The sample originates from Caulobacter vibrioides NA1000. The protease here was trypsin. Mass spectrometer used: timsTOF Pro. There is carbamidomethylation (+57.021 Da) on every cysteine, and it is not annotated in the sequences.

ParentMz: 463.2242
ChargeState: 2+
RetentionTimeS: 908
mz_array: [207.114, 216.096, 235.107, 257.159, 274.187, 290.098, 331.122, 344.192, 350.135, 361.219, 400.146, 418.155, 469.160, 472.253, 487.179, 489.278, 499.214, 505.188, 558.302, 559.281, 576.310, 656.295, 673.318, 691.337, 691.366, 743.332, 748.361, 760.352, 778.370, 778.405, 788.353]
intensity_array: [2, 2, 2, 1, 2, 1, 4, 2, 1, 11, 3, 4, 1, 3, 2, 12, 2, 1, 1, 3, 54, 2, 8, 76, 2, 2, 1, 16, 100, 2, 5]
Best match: FSDSQSVR, probability 99%
Molecular formula: C38H60N12O15 | Matched intensity: 89% | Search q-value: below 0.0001 | Source protein: TonB-dependent receptor (CCNA_00210, A0A0H3C4Q2) | Neutral mass: 924.434 Da | Order not shown by the fragments: V7-R8
Identified fragments: 207.114 a2, 216.096 int SQ, 235.107 b2, 257.159 y2-NH3, 274.187 y2, 290.098 int SDS, 344.192 y3-NH3, 350.135 b3, 361.219 y3, 418.155 int SDSQ, 472.253 y4-NH3, 489.278 y4, 558.302 y5-H2O, 559.281 y5-NH3, 576.310 y5, 691.337 y6, 760.352 y7-H2O, 778.370 y7